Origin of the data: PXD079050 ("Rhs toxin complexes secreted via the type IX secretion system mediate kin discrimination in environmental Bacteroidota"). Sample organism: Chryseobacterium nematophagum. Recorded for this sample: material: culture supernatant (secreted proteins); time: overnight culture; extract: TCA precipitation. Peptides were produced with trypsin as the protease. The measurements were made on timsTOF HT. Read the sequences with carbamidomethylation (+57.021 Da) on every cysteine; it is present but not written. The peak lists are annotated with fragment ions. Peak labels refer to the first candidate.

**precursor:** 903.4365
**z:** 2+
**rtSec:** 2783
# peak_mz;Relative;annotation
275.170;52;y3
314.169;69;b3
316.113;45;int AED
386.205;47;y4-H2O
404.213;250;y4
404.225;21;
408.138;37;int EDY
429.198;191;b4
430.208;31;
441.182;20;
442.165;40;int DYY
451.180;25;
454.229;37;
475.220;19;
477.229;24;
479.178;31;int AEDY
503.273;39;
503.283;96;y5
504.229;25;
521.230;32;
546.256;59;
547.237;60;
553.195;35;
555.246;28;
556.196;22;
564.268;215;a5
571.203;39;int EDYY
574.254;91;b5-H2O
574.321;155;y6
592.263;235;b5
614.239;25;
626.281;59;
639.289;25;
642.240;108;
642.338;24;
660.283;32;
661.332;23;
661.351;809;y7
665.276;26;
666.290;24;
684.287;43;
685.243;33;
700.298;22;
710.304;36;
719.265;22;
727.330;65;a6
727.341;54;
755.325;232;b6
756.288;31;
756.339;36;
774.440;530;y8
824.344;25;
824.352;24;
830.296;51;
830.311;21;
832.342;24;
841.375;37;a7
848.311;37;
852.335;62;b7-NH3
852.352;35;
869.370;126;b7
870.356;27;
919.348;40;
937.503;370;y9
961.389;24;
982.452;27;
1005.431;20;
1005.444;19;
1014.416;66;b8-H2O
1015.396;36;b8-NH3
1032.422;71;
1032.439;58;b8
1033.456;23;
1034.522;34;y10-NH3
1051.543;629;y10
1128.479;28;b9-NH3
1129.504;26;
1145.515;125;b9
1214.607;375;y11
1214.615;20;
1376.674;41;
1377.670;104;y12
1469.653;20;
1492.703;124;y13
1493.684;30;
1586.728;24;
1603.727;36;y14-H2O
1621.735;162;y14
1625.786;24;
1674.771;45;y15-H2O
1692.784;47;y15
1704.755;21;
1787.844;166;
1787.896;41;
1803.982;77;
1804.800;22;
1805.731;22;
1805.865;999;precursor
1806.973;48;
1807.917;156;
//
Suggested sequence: LAEDYYNYISAVEAGK (secure, 99%)
Modified residues: none; Molecular formula: C82H120N18O28; Share of listed intensity explained: 74%; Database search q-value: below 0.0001; Protein: Dipeptidyl-peptidase (D1632_14850, A0A3M7L9F0); Position in protein: 395-410; Neutral mass: 1804.858 Da; Order not shown by the fragments: A14-K16